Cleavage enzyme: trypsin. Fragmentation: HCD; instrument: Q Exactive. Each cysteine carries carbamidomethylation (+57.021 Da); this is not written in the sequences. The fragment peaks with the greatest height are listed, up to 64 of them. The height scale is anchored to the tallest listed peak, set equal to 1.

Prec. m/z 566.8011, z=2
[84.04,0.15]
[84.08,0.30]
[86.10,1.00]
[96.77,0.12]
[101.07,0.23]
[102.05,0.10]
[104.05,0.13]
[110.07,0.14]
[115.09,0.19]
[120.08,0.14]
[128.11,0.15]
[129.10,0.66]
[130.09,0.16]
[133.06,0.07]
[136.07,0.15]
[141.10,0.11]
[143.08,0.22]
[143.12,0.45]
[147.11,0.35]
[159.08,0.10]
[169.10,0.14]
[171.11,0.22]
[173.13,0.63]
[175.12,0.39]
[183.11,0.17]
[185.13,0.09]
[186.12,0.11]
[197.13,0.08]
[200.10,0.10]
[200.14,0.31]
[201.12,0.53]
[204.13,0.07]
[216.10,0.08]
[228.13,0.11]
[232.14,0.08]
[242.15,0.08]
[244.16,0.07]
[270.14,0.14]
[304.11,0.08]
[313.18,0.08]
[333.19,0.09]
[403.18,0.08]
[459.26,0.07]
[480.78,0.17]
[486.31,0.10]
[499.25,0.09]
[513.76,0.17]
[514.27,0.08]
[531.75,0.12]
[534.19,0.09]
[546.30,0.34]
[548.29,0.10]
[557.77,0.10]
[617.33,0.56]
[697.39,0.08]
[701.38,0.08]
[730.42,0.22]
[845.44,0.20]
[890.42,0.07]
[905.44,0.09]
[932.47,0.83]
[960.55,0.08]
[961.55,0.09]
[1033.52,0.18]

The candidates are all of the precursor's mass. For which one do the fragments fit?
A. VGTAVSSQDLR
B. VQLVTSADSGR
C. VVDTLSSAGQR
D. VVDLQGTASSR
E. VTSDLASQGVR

VTSDLASQGVR (E).

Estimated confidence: very strong
Fragment ions: 84.04 -> immonium Q-NH3; 86.10 -> immonium L/I; 101.07 -> immonium Q; 159.08 -> int AS; 173.13 -> a2; 175.12 -> y1; 183.11 -> b2-H2O; 185.13 -> int LA; 201.12 -> b2; 216.10 -> int SQ; 270.14 -> b3-H2O; 304.11 -> int TSD; 403.18 -> b4; 546.30 -> y5; 617.33 -> y6; 730.42 -> y7; 845.44 -> y8; 932.47 -> y9; 1033.52 -> y10